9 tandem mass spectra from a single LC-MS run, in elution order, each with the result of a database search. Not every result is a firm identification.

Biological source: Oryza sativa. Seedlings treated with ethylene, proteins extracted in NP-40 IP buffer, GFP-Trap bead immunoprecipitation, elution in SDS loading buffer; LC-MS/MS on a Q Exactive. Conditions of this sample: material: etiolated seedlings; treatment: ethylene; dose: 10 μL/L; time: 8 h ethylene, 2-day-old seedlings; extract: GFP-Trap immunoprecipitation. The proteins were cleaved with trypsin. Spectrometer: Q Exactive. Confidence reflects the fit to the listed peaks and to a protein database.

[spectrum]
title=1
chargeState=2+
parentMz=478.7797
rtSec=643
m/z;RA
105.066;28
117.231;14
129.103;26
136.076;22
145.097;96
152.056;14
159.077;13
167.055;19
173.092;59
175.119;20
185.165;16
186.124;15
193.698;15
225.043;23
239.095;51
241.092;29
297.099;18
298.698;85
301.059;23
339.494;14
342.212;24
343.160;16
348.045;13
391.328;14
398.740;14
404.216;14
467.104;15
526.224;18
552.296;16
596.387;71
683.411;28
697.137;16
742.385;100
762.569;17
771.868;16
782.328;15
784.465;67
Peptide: TATSPVKPR [very strong]
Assignments: 145.097 -> a2; 173.092 -> b2; 175.119 -> y1; 298.698 -> y5^2; 342.212 -> y6^2; 343.160 -> b4-H2O; 596.387 -> y5; 784.465 -> y7

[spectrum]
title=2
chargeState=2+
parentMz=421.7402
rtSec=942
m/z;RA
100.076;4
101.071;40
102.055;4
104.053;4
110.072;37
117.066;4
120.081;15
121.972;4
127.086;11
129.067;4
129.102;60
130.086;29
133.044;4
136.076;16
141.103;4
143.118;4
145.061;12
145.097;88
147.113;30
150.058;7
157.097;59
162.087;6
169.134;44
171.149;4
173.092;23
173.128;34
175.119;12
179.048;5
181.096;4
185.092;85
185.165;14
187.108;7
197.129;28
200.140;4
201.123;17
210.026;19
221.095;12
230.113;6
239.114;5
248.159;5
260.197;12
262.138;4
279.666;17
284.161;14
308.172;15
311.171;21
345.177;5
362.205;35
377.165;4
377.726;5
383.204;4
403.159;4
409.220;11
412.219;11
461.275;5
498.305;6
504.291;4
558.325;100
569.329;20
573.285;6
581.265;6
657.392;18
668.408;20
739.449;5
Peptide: SPVPVNTK at M+1 [strong]
Assignments: 129.102 -> y1-H2O; 130.086 -> y1-NH3; 147.113 -> y1; 157.097 -> a2; 185.092 -> b2; 248.159 -> y2; 279.666 -> y5^2; 284.161 -> b3; 311.171 -> int(PVN); 345.177 -> y3-NH3; 362.205 -> y3; 377.726 -> y7^2; 412.219 -> int(PVNT); 461.275 -> y4; 558.325 -> y5; 657.392 -> y6

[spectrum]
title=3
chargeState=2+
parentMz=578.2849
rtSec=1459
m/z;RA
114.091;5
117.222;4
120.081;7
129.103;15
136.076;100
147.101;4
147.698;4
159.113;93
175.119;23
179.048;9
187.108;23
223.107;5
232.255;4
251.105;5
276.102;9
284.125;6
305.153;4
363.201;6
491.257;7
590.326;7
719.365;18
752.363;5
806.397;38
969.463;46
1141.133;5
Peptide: SVYSEVQTSR [very strong]
Assignments: 136.076 -> imm. Y; 159.113 -> a2; 175.119 -> y1; 187.108 -> b2; 223.107 -> int(YS-CO); 251.105 -> int(YS); 363.201 -> y3; 491.257 -> y4; 590.326 -> y5; 719.365 -> y6; 806.397 -> y7; 969.463 -> y8

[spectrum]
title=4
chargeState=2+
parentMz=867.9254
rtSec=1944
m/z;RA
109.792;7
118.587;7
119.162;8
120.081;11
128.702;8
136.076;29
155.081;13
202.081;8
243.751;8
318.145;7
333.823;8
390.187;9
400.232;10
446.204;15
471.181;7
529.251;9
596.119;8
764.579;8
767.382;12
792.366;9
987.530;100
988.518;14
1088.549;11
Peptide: NSPGYQTPVYVEQPR [weak]
Assignments: 136.076 -> imm. Y; 155.081 -> int(PG); 202.081 -> b2; 318.145 -> int(PGY); 400.232 -> y3; 446.204 -> int(PGYQ); 767.382 -> y13^2; 987.530 -> y8

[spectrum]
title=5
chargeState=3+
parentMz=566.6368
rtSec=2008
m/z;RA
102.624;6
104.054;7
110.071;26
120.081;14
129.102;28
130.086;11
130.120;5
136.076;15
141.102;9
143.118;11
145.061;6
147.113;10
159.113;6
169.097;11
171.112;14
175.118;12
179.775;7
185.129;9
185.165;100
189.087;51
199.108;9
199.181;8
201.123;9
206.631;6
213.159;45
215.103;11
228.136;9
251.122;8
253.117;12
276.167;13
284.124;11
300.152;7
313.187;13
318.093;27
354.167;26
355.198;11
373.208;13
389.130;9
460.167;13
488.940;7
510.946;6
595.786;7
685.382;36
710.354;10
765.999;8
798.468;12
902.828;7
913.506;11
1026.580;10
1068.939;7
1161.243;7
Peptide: VIDSDAALDLPSKPEK [strong]
Assignments: 129.102 -> y1-H2O; 130.086 -> y1-NH3; 147.113 -> y1; 185.165 -> a2; 213.159 -> b2; 300.152 -> int(ALD); 313.187 -> int(PSK); 318.093 -> int(DSD); 355.198 -> y3-H2O; 373.208 -> y3; 389.130 -> int(DSDA); 685.382 -> y6; 798.468 -> y7; 913.506 -> y8; 1026.580 -> y9

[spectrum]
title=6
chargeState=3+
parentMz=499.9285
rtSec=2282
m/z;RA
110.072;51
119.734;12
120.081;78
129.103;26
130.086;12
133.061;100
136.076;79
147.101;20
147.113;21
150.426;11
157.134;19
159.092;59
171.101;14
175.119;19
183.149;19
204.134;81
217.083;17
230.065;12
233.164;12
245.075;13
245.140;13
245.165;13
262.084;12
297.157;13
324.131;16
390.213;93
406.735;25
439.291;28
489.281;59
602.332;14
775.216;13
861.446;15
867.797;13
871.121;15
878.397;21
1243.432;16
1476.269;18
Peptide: IGHELSDGSIVWGK [strong]
Assignments: 110.072 -> imm. H; 129.103 -> y1-H2O; 130.086 -> y1-NH3; 147.113 -> y1; 159.092 -> imm. W; 204.134 -> y2; 324.131 -> int(GHE); 390.213 -> y3; 489.281 -> y4; 861.446 -> y8; 878.397 -> b9-H2O

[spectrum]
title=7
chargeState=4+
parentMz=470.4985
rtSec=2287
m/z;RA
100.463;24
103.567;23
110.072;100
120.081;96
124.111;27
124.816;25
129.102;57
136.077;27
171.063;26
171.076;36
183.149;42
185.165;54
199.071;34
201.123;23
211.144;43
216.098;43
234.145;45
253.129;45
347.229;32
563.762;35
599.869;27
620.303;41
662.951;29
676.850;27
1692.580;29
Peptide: TNTPILLHDHNEFLSK [strong]
Assignments: 110.072 -> imm. H; 120.081 -> imm. F; 129.102 -> y1-H2O; 183.149 -> int(PI-CO); 199.071 -> b2-NH3; 201.123 -> int(LS); 211.144 -> int(PI); 216.098 -> b2; 234.145 -> y2; 347.229 -> y3; 563.762 -> y9^2; 620.303 -> y10^2; 676.850 -> y11^2

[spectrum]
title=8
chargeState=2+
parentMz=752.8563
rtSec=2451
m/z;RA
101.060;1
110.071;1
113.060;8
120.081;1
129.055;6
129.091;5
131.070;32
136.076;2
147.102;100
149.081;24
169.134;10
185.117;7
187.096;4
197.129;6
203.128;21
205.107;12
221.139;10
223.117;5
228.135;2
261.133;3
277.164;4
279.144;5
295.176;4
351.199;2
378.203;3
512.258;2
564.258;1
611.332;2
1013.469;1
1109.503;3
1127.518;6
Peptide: INFHVEEGSNPVY [strong]
Assignments: 110.071 -> imm. H; 120.081 -> imm. F; 136.076 -> imm. Y; 228.135 -> b2; 378.203 -> y3; 512.258 -> b4; 564.258 -> b10^2; 611.332 -> b5; 1013.469 -> b9; 1109.503 -> b10-H2O; 1127.518 -> b10

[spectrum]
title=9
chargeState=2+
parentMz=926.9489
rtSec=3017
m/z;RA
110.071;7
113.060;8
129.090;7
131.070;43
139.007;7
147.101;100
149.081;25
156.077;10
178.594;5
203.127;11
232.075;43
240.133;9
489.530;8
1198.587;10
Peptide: AC(+57.02)VPNLEDVVIMEGVAH [weak]
Assignments: 110.071 -> imm. H; 156.077 -> y1; 232.075 -> b2; 1198.587 -> y11